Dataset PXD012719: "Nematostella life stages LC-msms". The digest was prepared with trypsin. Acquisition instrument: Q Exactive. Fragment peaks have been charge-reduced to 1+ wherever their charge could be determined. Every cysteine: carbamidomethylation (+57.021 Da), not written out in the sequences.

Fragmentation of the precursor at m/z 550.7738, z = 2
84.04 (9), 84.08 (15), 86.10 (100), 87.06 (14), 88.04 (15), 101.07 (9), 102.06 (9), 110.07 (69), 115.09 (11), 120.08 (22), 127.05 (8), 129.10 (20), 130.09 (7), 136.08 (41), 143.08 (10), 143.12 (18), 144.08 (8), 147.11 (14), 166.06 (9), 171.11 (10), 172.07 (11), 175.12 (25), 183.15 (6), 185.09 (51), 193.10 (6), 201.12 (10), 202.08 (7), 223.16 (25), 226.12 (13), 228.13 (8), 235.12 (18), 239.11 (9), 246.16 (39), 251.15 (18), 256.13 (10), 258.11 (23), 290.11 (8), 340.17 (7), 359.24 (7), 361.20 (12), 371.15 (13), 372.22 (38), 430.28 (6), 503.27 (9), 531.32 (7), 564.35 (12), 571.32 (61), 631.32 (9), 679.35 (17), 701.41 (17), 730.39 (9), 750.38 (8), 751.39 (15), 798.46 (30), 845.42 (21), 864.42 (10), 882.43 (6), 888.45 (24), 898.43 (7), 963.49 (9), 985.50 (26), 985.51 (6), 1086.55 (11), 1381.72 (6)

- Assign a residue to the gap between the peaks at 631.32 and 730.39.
  The separation is 99.07, consistent with valine (V) at residue mass 99.07.

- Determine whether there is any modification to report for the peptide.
  Yes. What should be reported: acetylation on the N-terminus.

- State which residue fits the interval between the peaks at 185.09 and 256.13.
  The distance between the peaks is 71.04, which fits the residue mass of alanine (A), 71.04.

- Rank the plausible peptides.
  [Acetyl]-AAADVQMPQK
Assignment confidence: 0.99

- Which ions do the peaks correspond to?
  147.11 y1, 372.22 y3, 503.27 y4, 631.32 y5, 730.39 y6, 845.42 y7, 185.09 b2, 256.13 b3, 371.15 b4, 129.10 y1-H2O, 130.09 y1-NH3, 228.13 a3, 84.04 imm(Q-NH3), 84.08 imm(K-NH3), 88.04 imm(D), 101.07 imm(Q)

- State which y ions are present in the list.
  y1, y3, y4, y5, y6 and y7.